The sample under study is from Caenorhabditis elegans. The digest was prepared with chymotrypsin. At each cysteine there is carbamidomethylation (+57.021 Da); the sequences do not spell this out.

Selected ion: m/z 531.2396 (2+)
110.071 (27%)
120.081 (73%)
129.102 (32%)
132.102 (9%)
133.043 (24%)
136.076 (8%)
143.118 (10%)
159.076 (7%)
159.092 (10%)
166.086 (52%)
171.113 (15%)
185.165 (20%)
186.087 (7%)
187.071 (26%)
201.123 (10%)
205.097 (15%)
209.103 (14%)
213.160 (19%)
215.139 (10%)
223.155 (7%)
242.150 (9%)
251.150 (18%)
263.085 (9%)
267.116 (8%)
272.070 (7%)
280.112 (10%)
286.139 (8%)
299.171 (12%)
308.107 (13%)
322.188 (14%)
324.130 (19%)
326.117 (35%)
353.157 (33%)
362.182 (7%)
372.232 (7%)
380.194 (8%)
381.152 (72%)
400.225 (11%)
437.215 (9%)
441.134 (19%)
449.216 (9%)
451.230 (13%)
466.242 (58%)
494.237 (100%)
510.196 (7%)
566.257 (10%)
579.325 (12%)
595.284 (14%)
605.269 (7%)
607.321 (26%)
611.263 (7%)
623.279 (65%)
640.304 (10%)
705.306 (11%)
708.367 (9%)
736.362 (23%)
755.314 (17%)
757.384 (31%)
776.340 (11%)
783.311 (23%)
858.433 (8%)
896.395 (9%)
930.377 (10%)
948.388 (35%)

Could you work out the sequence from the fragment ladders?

The precursor ion at m/z 531.2396 carries charge 2+, so its neutral mass is 1060.465 Da.

y ladder (C-terminus first), start = water + proton (19.018):
y1 166.086: +147.068 = F
y2 326.117: +160.031 = C(+57.02)
y(n) 705.306: +379.189 = a stretch that the mass alone does not identify
y(n) 776.340: +71.034 = A
y(n) 948.388: +172.048 = a mass that would fit D + G
From the final y ion to the full peptide (MH+): 113.08 = L/I

The b series goes from the N-terminus, and its starting value is a proton (1.007):
b2 171.113: +170.106 = a mass that would fit A + V, or G + L/I
b3 286.139: +115.026 = D
b5 494.237: +208.098 = a mass that would fit A + H
b6 607.321: +113.084 = L/I
b7 736.362: +129.041 = E
b8 896.395: +160.033 = C(+57.02)
The gap from the last b ion to the whole peptide (MH+, less water) is 147.07, which corresponds to F

Across the two ladders, b 171.113 to the complement of y 948.388: 57.02 = G
Across the two ladders, b 494.237 to the complement of y 705.306: 137.06 = H

Answer: the peptide is IGDAHLECF, with calculated mass 1060.465 Da. Note that the steps do not separate L from I.

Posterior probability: 99%
Peak labels: {"y1": 166.086, "y2": 326.117, "y5": 705.306, "y5^2": 353.157, "y6": 776.340, "y8": 948.388, "b2": 171.113, "b3": 286.139, "b5": 494.237, "b6": 607.321, "b7": 736.362, "b8": 896.395, "y2-H2O": 308.107, "y8-H2O": 930.377, "a2": 143.118, "a5": 466.242, "a6": 579.325, "a7": 708.367, "internal AHL": 322.188, "internal DAH": 324.130, "internal HLE-H2O": 362.182, "internal HLE": 380.194, "internal GDAH": 381.152, "internal DAHL": 437.215, "internal AHLE": 451.230, "imm. H": 110.071, "imm. F": 120.081, "imm. C(cam)": 133.043}